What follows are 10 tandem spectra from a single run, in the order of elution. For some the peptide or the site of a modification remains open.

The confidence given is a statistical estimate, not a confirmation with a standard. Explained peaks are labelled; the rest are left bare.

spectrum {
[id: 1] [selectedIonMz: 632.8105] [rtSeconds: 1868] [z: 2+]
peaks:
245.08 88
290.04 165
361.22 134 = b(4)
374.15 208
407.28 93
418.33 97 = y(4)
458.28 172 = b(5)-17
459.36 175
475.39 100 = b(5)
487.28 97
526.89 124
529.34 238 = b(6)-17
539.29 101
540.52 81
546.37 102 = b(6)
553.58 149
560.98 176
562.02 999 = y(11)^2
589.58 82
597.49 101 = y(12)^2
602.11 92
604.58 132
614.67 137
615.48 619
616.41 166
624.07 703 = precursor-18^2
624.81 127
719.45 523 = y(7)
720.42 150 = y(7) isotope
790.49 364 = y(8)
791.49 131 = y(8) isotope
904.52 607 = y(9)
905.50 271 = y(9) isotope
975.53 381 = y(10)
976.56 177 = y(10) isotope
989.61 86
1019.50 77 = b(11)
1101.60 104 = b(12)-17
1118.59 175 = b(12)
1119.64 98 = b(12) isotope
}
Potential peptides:
- AAFANAN(deam)DATAVK [0.98]
Mods: deamidation on N7; Backbone bonds with an ion: 9 of 12; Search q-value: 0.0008; Species: Butyrivibrio fibrisolvens; Order not fixed by the main ion series: N7-A9, T10-A11

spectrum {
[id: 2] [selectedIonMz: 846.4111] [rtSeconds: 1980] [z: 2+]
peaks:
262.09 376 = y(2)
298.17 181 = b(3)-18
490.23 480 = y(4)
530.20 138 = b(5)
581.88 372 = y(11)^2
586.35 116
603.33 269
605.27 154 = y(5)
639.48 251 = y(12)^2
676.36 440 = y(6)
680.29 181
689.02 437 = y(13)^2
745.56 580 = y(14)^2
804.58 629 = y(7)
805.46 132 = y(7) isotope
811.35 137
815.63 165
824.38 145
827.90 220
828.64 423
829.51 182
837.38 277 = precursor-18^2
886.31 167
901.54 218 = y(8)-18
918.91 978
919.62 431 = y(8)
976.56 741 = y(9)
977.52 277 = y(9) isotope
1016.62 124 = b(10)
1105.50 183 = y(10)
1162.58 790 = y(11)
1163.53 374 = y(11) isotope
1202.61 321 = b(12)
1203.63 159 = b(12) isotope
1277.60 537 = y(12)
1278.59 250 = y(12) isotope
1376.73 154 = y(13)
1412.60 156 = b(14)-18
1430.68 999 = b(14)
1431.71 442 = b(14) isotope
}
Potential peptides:
- TTIVDGEGN(deam)KADIDSR [0.95]
Mods: deamidation on N9; Backbone bonds with an ion: 12 of 15; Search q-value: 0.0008; Species: Butyrivibrio fibrisolvens; Order not fixed by the main ion series: I13-D14, S15-R16

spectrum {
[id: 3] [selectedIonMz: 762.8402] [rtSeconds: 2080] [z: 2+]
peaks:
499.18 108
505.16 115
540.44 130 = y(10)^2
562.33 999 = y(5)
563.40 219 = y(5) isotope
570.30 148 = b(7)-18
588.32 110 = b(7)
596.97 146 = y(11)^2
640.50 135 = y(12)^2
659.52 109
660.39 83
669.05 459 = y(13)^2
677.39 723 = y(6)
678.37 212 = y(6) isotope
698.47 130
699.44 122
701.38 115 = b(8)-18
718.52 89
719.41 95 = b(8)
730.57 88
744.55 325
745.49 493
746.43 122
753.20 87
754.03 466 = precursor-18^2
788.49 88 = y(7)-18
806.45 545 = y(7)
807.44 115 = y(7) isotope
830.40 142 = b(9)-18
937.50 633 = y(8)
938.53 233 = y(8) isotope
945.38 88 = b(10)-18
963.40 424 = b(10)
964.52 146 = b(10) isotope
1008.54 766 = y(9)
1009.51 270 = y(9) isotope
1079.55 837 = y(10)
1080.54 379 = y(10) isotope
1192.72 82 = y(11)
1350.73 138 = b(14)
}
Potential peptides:
- GMGSIAAMEN(deam)GSKDR [0.90]
- GMGSLAAMEN(deam)GSKDR [0.05]
Mods: deamidation on N10; Backbone bonds with an ion: 10 of 14; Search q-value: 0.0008; Order not fixed by the main ion series: G1-M2, G11-D14

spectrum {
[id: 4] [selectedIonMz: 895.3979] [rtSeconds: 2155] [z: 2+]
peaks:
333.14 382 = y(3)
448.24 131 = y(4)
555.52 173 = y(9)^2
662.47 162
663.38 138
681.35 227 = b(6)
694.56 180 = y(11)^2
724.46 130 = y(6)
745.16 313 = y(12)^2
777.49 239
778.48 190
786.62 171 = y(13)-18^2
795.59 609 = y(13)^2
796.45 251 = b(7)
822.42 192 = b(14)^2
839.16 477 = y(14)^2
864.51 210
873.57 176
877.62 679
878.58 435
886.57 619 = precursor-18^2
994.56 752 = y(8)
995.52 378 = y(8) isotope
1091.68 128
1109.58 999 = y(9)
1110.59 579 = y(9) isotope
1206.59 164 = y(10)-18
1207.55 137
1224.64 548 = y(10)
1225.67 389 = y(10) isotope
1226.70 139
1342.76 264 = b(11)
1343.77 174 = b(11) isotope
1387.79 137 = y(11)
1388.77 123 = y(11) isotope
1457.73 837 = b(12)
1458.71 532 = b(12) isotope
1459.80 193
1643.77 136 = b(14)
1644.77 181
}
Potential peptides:
- ISTTYN(deam)DNRFEDGEK [0.99]
Mods: deamidation on N6; Backbone bonds with an ion: 11 of 14; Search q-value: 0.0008; Species: Butyrivibrio fibrisolvens; Order not fixed by the main ion series: N8-R9, F10-E11, G13-E14

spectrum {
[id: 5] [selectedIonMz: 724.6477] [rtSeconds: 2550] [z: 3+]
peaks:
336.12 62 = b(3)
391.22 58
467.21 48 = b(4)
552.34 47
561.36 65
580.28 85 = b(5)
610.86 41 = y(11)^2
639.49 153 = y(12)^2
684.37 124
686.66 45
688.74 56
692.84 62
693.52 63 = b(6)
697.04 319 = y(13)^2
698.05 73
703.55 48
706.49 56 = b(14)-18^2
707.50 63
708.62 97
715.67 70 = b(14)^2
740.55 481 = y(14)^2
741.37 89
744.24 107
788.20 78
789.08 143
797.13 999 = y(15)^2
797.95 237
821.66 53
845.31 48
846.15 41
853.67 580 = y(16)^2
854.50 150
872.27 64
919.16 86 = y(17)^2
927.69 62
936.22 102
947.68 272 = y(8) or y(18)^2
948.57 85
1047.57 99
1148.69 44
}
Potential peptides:
- YDGMILSN(deam)GVSSGM(ox)HESQSR [0.55]
- YDGMILSNGVSSGM(ox)HESQ(deam)SR [0.35]
Species: Butyrivibrio fibrisolvens

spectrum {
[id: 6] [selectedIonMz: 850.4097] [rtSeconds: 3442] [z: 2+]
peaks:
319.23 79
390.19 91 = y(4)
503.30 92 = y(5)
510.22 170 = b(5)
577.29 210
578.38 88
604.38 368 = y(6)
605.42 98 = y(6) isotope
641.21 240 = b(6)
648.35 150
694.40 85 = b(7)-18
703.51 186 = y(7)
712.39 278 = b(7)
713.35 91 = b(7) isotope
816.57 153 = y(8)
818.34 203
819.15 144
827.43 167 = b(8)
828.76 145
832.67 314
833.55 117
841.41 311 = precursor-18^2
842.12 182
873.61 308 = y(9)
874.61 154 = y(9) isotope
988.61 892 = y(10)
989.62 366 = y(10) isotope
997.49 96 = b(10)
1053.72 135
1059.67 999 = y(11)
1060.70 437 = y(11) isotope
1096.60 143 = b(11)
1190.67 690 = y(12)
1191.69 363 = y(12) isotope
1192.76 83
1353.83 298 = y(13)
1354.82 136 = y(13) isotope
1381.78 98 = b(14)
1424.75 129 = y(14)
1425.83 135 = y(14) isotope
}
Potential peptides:
- M(ox)GAAYMAN(deam)GLVTLAGSR [0.99]
Mods: oxidation on M1 and deamidation on N8; Backbone bonds with an ion: 12 of 16; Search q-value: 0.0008; Species: Butyrivibrio fibrisolvens; Order not fixed by the main ion series: M1-A3, G15-R17

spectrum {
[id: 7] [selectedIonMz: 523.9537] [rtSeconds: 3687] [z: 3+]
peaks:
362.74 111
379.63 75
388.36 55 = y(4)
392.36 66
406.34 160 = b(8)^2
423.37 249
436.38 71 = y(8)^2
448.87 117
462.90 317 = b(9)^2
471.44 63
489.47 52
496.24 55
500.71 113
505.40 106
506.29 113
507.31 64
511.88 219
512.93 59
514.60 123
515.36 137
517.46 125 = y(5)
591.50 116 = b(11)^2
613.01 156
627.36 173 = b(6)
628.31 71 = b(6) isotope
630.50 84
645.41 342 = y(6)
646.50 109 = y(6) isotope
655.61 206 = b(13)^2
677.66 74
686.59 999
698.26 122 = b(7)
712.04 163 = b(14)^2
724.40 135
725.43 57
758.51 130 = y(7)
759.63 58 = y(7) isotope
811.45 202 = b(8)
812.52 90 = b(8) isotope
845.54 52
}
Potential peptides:
- AAHEFAALLQEGALK picked at isotope +1 [0.99]
Mods: none; Backbone bonds with an ion: 8 of 14; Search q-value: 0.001; Species: Butyrivibrio fibrisolvens; Order not fixed by the main ion series: A1-A6, G12-A13

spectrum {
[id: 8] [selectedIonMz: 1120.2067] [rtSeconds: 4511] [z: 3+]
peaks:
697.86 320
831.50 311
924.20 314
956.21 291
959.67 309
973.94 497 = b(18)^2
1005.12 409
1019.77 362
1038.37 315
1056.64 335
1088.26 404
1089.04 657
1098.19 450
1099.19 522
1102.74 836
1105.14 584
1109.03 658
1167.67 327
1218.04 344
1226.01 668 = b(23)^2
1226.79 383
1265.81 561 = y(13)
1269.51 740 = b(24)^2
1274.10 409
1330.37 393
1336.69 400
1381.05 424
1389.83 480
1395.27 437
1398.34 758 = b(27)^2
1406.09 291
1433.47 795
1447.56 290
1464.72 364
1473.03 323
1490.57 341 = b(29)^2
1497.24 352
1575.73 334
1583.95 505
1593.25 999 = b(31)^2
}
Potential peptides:
- AVTLELGEPSDKVDLYDTFNN(deam)GASGTVANGFR [0.40]
- AVTLELGEPSDKVDLYDTFN(deam)NGASGTVANGFR [0.10]
- none of these [0.50]

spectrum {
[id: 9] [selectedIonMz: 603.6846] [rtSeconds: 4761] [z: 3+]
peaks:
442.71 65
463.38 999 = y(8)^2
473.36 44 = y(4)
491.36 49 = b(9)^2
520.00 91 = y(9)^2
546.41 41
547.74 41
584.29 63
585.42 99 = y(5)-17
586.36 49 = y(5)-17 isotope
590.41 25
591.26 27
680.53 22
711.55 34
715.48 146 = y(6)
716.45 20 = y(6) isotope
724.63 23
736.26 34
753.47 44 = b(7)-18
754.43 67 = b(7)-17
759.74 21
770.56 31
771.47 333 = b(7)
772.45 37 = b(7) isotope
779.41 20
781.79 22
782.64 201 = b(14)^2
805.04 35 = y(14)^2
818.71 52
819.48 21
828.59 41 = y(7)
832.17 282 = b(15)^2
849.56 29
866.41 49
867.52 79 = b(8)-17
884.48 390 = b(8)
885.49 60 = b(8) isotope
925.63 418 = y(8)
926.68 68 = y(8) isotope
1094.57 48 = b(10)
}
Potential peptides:
- ISN(deam)INDILPLLEQVVK [0.45]
- ISNIN(deam)DILPLLEQVVK [0.45]
- none of these [0.10]
Species: Butyrivibrio fibrisolvens

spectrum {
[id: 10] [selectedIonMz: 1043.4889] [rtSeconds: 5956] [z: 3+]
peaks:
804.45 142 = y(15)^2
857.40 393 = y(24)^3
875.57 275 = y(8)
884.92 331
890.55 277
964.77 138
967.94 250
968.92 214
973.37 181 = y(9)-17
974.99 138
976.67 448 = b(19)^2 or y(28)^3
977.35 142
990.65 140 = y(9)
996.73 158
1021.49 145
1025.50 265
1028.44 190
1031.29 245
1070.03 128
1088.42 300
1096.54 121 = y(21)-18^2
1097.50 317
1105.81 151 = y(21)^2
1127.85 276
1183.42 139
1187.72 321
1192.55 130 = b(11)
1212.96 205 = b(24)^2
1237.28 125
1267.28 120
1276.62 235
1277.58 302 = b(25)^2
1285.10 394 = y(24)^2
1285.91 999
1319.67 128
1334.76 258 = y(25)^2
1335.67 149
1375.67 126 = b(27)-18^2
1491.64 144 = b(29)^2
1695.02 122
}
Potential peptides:
- AESGDVPVYHHTGAVEQSSSVDGDETLGRK picked at isotope +1 [0.80]
- AESGDVPVYHHTGAVEQ(deam)SSSVDGDETLGRK [0.05]
- none of these [0.15]
Species: Butyrivibrio fibrisolvens

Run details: Synthetic consortia of gut-derived bacteria were grown as single cultures, pairwise cultures and four-member communities in YCFA medium with wheat straw fiber or fructose as the carbon source. Proteomes of cell pellets and supernatants were profiled to test how community partners, versus carbon source, shape each species' protein abundance and functional overlap. Conditions of this sample: medium: YCFA medium. The proteins underwent trypsin digestion. Fragmentation method: CID. Low-resolution MS/MS; allow 0.5 m/z on fragment masses.